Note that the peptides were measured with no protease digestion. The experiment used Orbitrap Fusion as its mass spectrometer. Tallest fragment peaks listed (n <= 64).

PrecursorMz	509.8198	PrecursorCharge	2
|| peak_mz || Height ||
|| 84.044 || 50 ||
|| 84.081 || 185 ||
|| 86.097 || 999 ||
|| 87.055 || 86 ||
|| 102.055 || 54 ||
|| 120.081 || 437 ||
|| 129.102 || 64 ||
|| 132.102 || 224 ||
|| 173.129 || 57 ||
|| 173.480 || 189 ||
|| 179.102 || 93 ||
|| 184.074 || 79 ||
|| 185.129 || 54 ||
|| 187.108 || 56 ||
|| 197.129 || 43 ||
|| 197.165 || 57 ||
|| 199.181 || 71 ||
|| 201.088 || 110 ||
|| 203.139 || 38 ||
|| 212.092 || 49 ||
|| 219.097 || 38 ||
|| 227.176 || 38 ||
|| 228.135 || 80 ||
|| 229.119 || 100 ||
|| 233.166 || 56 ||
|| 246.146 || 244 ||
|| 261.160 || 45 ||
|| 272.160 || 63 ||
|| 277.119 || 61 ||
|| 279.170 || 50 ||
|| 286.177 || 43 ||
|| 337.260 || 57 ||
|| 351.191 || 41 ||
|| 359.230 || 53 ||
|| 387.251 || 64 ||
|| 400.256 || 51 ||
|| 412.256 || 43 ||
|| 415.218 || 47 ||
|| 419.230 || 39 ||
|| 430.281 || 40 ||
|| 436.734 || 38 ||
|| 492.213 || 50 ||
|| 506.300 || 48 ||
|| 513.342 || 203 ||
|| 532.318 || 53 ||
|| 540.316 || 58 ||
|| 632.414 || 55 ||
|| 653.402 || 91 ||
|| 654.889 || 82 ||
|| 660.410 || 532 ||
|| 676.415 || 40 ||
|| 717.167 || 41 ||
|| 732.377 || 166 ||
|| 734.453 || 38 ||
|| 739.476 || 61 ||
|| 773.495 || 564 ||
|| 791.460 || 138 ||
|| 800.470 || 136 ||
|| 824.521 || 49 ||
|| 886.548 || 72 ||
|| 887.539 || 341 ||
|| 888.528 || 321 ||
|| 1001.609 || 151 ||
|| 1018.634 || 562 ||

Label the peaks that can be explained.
{"84.081": "immonium K-NH3", "86.097": "immonium L/I", "87.055": "immonium N", "120.081": "immonium F", "132.102": "y1", "185.129": "internal AL", "228.135": "y2-H2O", "229.119": "y2-NH3", "233.166": "internal LF-CO", "246.146": "y2", "261.160": "internal LF", "272.160": "internal LSA", "359.230": "y3", "387.251": "b7^2+", "400.256": "b4", "419.230": "internal SALF", "506.300": "y4", "513.342": "b5", "632.414": "a6", "660.410": "b6", "773.495": "b7", "887.539": "b8", "1018.634": "prec"}

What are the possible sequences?
KLSALFINL [0.99]

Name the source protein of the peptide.
Serine/threonine-protein phosphatase 4 regulatory subunit 1 (PPP4R1, Q8TF05), residues 291 to 299.

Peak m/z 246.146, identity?
Identity of m/z 246.146: y2 - the last 2 residues (NL), charge 1+.